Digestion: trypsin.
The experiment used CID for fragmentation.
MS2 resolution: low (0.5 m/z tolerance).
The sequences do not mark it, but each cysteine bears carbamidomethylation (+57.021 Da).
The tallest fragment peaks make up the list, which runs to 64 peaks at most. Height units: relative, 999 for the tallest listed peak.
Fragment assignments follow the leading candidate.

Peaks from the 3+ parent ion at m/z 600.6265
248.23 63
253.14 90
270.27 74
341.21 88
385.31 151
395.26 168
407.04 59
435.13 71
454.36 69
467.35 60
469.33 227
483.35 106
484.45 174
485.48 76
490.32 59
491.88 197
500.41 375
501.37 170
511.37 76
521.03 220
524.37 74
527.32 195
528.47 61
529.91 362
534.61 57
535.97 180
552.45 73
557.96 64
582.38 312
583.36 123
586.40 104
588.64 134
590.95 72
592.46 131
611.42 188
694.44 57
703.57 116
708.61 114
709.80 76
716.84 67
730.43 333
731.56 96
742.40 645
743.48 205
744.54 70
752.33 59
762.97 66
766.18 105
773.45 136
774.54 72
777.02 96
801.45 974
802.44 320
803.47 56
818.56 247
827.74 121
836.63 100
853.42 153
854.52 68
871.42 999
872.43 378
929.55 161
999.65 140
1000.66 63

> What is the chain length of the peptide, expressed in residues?
15 residues.

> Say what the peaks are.
y(2) +TK at 248.23, y(3) +F at 395.26, y(4) +E at 524.37, y(5) +S at 611.42, y(6) +M at 742.40, y(7) +E at 871.42, y(8) +K at 999.65, y(8) 2+ at 500.41, y(9) 2+ +A at 535.97, y(12) 2+ +VDM at 708.61, y(13) 2+ +D at 766.18, b(2) +IR at 270.27, b(3) +D at 385.31, b(4) +V at 484.45, b(6) +DM at 730.43, b(7) +A at 801.45, b(8) +K at 929.55, b(9) 2+ +E at 529.91, b(12) 2+ +MSE at 703.57, b(12) 3+ at 469.33, b(13) 2+ +F at 777.02, b(14) 2+ +T at 827.74, y(7)-H2O at 853.42, y(10)-H2O 2+ at 592.46, b(2)-NH3 at 253.14, b(4)-NH3 at 467.35, b(5)-NH3 at 582.38, b(9)-H2O 2+ at 521.03, b(10)-H2O 2+ at 586.40, b(12)-H2O 2+ at 694.44, b(14)-H2O 2+ at 818.56, b(4) isotope at 485.48, b(5)-NH3 isotope at 583.36, b(6) isotope at 731.56, y(6) isotope at 743.48, b(7) isotope at 802.44, y(7)-H2O isotope at 854.52, y(7) isotope at 872.43, y(8) isotope at 1000.66

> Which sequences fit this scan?
IRDVDMAKEMSEFTK
Confidence: confident, 99%

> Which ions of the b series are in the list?
b2, b3, b4, b6, b7, b8, b9, b12, b13 and b14.

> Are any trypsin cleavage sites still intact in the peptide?
2; cleavage was missed after R2 and K8.